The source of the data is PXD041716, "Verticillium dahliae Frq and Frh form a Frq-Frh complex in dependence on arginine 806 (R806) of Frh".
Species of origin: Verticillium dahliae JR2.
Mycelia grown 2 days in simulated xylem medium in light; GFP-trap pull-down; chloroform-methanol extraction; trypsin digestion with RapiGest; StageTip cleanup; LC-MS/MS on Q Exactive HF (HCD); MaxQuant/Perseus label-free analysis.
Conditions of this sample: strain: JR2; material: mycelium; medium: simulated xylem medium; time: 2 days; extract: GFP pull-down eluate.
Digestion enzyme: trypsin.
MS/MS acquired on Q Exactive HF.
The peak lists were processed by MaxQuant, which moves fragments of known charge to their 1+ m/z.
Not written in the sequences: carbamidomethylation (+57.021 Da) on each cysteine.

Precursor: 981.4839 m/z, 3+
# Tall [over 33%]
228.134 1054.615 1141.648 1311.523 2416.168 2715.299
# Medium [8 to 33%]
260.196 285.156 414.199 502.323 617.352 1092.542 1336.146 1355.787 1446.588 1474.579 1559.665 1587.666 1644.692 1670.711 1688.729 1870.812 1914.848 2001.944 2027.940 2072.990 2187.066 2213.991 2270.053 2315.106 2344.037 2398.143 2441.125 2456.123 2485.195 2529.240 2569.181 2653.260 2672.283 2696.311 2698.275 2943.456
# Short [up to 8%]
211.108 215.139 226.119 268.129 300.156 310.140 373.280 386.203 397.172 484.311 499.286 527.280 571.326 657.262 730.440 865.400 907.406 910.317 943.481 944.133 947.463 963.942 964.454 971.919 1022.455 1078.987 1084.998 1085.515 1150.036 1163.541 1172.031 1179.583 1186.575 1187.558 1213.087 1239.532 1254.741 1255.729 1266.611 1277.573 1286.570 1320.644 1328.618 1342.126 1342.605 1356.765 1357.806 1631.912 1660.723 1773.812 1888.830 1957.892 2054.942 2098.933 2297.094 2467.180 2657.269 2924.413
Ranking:
- NIGEITELAGCDYLTISPNLLDELLK with a calcium ion in place of two protons (+37.947 Da); the site is not settled [0.90]
Assigned peaks: y2 = 260.20 | y3 = 373.28 | y4 = 502.32 | y5 = 617.35 | y6 = 730.44 | y9 = 1054.62 | y10 = 1141.65 | y10^2 = 571.33 | y11 = 1254.74 | y12 = 1355.79 | y14 = 1631.91 | y17 = 2001.94 | y18 = 2072.99 | y20 = 2315.11 | y21 = 2416.17 | y22 = 2529.24 | y24 = 2715.30 | b2 = 228.13 | b3 = 285.16 | b4 = 414.20 | b5 = 527.28 | b12 = 1311.52 | b13 = 1474.58 | b14 = 1587.67 | b15 = 1688.73 | b17 = 1888.83 | b22 = 2441.13 | y4-H2O = 484.31 | y16-NH3^2 = 964.45 | y20-H2O = 2297.09 | y21-H2O = 2398.14 | y23-H2O^2 = 1320.64 | y24-NH3 = 2698.28 | b2-NH3 = 211.11 | b3-NH3 = 268.13 | b4-NH3 = 397.17 | b15-H2O = 1670.71 | b17-H2O = 1870.81 | a4 = 386.20 | a5 = 499.29 | a13 = 1446.59 | a14 = 1559.67 | a15 = 1660.72 | IT internal = 215.14 | IGE internal = 300.16